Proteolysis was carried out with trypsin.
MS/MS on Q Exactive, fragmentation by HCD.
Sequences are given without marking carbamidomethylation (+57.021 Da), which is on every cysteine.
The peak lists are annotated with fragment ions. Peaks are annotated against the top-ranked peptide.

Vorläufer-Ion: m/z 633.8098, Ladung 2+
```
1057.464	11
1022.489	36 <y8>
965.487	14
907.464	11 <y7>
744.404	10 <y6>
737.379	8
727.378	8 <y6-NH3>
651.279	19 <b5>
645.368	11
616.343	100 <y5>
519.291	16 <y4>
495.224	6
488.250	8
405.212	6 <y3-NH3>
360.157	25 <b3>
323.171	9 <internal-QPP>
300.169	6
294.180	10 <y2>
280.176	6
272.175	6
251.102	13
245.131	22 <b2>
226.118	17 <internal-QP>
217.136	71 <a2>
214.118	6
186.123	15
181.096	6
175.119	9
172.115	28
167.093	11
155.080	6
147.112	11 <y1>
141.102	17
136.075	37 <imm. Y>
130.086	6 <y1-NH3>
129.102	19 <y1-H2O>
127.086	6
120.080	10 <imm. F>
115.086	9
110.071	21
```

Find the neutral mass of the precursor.
Evaluating 2 × (m/z − 1.00728) gives 1265.605 Da.

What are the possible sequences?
{"MLDYQPPQFK": "secure"}

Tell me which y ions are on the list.
y1, y2, y4, y5, y6, y7 and y8.

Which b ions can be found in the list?
b2, b3 and b5.